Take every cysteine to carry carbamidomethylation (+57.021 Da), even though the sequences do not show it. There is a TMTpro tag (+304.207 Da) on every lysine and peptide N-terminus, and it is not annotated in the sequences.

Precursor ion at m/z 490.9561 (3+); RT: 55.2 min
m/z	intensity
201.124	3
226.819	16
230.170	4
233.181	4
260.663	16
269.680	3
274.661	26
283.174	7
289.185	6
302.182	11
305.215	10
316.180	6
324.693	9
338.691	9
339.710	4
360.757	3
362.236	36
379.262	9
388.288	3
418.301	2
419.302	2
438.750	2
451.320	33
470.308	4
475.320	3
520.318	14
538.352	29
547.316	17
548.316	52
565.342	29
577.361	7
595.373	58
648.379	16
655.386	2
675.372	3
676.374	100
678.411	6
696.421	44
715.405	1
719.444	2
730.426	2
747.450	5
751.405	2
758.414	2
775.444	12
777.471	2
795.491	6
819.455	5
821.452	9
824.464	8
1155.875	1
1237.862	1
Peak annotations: 451.320 y1, 538.352 y2, 269.680 y2 2+, 595.373 y3, 696.421 y4, 795.491 y5, 362.236 b1, 548.316 b2, 676.374 b3, 775.444 b4, 577.361 y3-H2O, 289.185 y3-H2O 2+, 678.411 y4-H2O, 339.710 y4-H2O 2+, 758.414 b4-NH3, 520.318 a2, 648.379 a3, 747.450 a4, 201.124 internal VT, 305.215 whole tag
Candidate peptides:
1. GWQVTGSK (0.99)
PTMs: only the fixed ones
Chemical formula: C54[13C]14H109N13[15N]4O18
Intensity explained: 67%
Measured neutral mass: 1469.846 Da

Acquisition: The protein sample was treated with trypsin for digestion. The instrument in this experiment was Orbitrap Fusion Lumos.